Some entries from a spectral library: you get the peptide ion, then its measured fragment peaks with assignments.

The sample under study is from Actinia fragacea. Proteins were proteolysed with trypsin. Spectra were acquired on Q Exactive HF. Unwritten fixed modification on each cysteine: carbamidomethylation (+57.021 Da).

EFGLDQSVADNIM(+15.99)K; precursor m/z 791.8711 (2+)
120.080/438 imm(F)
129.102/578 y1-H2O
136.075/351
143.117/353
177.174/267
183.149/270
186.413/260
231.111/283
243.133/776
249.123/947 a2
259.107/837 b2-H2O
286.138/367 internal GLD
288.132/303
294.146/421 y2
303.507/262
310.272/281
334.138/670 b3
429.210/420 b4-H2O
521.273/332 y4
579.910/338
643.333/339 y6-CH4SO
673.395/528
698.893/346
707.333/803 y6
806.403/299 y7
822.236/283
829.439/426 y8-CH4SO
893.432/521 y8
915.519/398
940.473/361
970.312/304
1004.467/300 y9-NH3
1043.574/1000
1072.520/461 y10-CH4SO
1136.515/442 y10
1157.291/281
1171.641/419
1242.664/563
1306.627/305 y12
1381.794/308
Confidence: confident, 99%

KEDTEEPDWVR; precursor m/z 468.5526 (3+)
102.055/906 imm(E)
104.053/101
110.071/106
120.081/270
129.102/500
130.050/198
136.076/113
143.081/95
147.113/146
157.061/92
159.091/196 imm(W)
175.071/75
175.119/493 y1
185.092/101 internal PD-CO
195.112/107
203.066/113
210.064/76
213.086/256 internal PD
213.123/89
240.134/129 b2-H2O
241.081/134
257.160/77 y2-NH3
258.144/112 b2
274.187/272 y2
332.108/80
336.676/619 y5++
373.171/131 b3
412.210/93
456.208/185 b4-H2O
460.265/858 y3
474.219/157 b4
492.257/146
575.293/683 y4
585.248/129 b5-H2O
603.260/368 b5
662.352/148
672.344/1000 y5
725.359/82
732.304/169 b6
783.375/78 y6-H2O
Confidence: confident, 99%

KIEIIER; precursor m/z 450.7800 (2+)
101.107/61 a1
104.053/117
110.071/399
112.087/69 imm(R-NH3)
129.102/883
136.076/59
147.112/47
158.092/84 y1-NH3
169.133/292
172.115/210
175.118/455 y1
181.108/103
197.128/108
197.164/201
205.097/63
209.103/142
217.136/669
229.129/117
243.133/75
244.165/47
245.131/61
287.134/65 y2-NH3
325.186/58
329.168/500
346.182/197
350.195/97
417.245/97 y3
433.218/86
442.266/74 p-NH3++
461.209/405
530.328/250 y4
560.277/328
641.359/74 y5-H2O
657.329/762
659.370/1000 y5
693.344/203
699.383/103
764.380/218
772.454/678 y6
782.439/77
Confidence: confident, 99%

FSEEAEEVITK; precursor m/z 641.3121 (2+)
102.055/197 imm(E)
120.080/1000 imm(F)
129.102/354 y1-H2O
136.075/234
156.076/259
159.091/217
175.118/336
199.107/396
207.112/301 a2
210.600/453
211.143/301
217.081/184
227.101/330
229.092/423
231.097/230
235.107/208 b2
240.096/166
284.102/182
300.190/649
342.176/369
357.248/167
361.242/250 y3
398.738/167
593.298/218
632.318/180
718.389/202 y6
719.360/209
775.369/239
789.428/292 y7
796.463/783
818.433/229
918.477/240 y8
938.431/239
981.496/209
1010.434/203
1022.551/252
1047.513/243 y9
1134.548/249 y10
1153.512/255
1168.493/210
Confidence: confident, 99%

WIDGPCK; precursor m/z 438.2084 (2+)
110.071/133
120.081/119
129.102/528 y1-H2O
130.065/173
130.086/113 y1-NH3
132.080/296
147.112/165 y1
159.091/832 imm(W)
170.060/836
173.128/485
175.119/349
185.164/135
187.086/215
200.143/145
201.123/361
209.873/121
227.154/187
255.148/570
258.090/119 internal PC
269.124/118
270.107/157 internal DGP
272.175/939 a2
283.143/112
290.145/139
307.142/116 y2
315.111/117 internal GPC
373.153/113
404.195/345 y3
419.187/336
429.693/130 p-NH3++
461.215/904 y4
461.246/259
558.232/161 y5-H2O
574.329/130
575.275/215
575.330/302
576.242/1000 y5
672.292/113
674.400/312
689.325/694 y6
Confidence: confident, 99%